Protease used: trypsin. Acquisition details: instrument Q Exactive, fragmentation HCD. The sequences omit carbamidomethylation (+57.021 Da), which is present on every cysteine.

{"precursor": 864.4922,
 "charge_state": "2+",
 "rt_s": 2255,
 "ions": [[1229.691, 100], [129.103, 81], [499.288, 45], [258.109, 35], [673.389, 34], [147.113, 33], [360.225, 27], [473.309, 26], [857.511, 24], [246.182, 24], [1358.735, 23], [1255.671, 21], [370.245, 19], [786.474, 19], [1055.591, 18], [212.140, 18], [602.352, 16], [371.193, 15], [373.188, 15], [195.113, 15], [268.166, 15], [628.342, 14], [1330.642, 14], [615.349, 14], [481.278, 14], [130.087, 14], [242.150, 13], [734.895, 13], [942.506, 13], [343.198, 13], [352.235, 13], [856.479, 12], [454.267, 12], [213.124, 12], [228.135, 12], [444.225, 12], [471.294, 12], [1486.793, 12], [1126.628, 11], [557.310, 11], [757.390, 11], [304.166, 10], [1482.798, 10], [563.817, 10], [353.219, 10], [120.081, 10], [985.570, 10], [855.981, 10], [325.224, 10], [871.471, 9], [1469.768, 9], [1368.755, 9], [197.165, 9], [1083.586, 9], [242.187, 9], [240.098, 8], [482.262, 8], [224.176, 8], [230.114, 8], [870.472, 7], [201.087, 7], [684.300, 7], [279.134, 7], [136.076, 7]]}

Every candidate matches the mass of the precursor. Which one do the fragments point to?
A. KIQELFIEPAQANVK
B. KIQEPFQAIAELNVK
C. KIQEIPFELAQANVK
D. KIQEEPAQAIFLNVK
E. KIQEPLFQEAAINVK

B = KIQEPFQAIAELNVK.

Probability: 99%
Annotated peaks: 120.081 immonium F; 129.103 y1-18; 130.087 y1-17; 147.113 y1; 201.087 int. AE; 224.176 b2-18; 228.135 int. LN; 230.114 int. QE-28; 240.098 int. QE-18; 242.150 int. IQ; 242.187 b2; 246.182 y2; 258.109 int. QE; 343.198 y3-17; 352.235 b3-18; 353.219 b3-17; 360.225 y3; 370.245 b3; 371.193 int. IQE; 373.188 int. PFQ; 444.225 int. PFQA; 471.294 a4; 473.309 y4; 481.278 b4-18; 482.262 b4-17; 499.288 b4; 557.310 int. PFQAI; 563.817 b10(2+); 602.352 y5; 615.349 y11(2+); 628.342 b11(2+); 673.389 y6; 734.895 y13-18(2+); 786.474 y7; 855.981 precursor-17(2+); 856.479 precursor-17(2+)+i; 857.511 y8; 871.471 b7; 942.506 b8; 985.570 y9; 1055.591 b9; 1126.628 b10; 1229.691 y11; 1255.671 b11; 1358.735 y12; 1368.755 b12; 1469.768 y13-17; 1482.798 b13; 1486.793 y13